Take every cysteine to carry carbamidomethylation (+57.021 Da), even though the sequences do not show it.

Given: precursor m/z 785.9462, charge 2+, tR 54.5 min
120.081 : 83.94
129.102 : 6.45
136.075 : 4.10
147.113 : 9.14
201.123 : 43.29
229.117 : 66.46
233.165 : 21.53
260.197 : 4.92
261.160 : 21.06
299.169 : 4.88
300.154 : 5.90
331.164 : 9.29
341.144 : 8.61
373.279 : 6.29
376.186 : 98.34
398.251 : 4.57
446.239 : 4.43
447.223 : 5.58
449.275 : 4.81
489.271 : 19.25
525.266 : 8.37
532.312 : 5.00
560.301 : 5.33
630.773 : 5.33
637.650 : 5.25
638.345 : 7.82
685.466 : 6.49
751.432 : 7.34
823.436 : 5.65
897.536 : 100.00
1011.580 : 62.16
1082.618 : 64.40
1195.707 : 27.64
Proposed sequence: DLFLANPDQLALLK [secure, 99%]
Chemical formula: C73H119N17O21 | Monoisotopic mass: 1569.8766 Da | Error: +0.8 ppm | Share of listed intensity explained: 93% | Bond coverage: 9 of 13 | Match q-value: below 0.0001 | Protein: Uncharacterized protein (NEZAVI_LOCUS5387, A0A9P0EH28) | Residues: 119-132
Interpreted peaks:
* 120.081 = imm. F
* 129.102 = y1-H2O
* 147.113 = y1
* 201.123 = a2
* 229.117 = b2
* 233.165 = internal LF-CO
* 260.197 = y2
* 261.160 = internal LF
* 299.169 = internal LAN
* 341.144 = internal PDQ
* 373.279 = y3
* 376.186 = b3
* 446.239 = internal FLAN
* 449.275 = y8++
* 489.271 = b4
* 525.266 = internal PDQLA
* 532.312 = a5
* 560.301 = b5
* 638.345 = internal PDQLAL
* 685.466 = y6
* 897.536 = y8
* 1011.580 = y9
* 1082.618 = y10
* 1195.707 = y11

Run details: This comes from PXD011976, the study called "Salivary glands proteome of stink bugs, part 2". The sample analysed here came from Nezara viridula. Experimental condition: material: salivary glands; sex and stage: mature female; extract: soluble protein extract, trypsin digest. Proteolysis was carried out with trypsin. Measurements were performed with Q Exactive Plus as the instrument.